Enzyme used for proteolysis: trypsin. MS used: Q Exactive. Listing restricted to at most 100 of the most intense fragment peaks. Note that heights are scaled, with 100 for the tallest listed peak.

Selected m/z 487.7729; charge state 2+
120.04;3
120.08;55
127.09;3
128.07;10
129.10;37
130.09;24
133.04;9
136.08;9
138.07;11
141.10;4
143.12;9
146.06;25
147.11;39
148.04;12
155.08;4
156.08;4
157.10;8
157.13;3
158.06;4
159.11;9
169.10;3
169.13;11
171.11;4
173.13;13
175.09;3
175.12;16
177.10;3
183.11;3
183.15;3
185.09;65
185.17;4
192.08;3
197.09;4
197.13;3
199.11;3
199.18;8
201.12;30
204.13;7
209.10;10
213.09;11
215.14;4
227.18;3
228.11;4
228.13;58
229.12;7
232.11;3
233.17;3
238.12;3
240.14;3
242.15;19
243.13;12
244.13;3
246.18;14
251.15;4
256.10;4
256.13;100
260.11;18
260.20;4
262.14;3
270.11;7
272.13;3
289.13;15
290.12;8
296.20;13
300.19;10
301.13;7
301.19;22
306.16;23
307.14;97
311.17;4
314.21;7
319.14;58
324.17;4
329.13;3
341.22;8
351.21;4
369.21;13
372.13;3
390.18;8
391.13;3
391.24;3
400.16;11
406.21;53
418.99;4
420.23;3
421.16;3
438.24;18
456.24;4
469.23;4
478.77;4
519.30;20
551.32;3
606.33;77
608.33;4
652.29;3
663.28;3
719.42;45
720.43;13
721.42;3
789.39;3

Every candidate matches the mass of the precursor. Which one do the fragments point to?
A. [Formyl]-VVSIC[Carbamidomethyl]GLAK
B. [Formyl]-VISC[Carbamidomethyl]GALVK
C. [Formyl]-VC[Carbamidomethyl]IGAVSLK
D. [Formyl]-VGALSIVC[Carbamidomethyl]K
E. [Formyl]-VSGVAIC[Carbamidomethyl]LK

D

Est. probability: 90%
Peak identities: y1+ (147.11), y2+ (307.14), y3+ (406.21), y4+ (519.30), y5+ (606.33), y6+ (719.42), b1+ (128.07), b2+ (185.09), b3+ (256.13), b4+ (369.21), b5+ (456.24), y1-H2O+ (129.10), y1-NH3+ (130.09), y2-H2O+ (289.13), y2-NH3+ (290.12), b3-H2O+ (238.12), b4-H2O+ (351.21), b5-H2O+ (438.24), b6-H2O+ (551.32), a2+ (157.10), a3+ (228.13), a4+ (341.22), prec-H2O++ (478.77), internal-LS-CO (173.13), internal-LS-H2O (183.11), internal-LS (201.12), internal-VC[Carbamidomethyl]-CO (232.11), internal-GAL (242.15), internal-VC[Carbamidomethyl] (260.11), internal-LSI-H2O (296.20), internal-SIV (300.19), internal-LSI (314.21), Imm-C(cam) (133.04)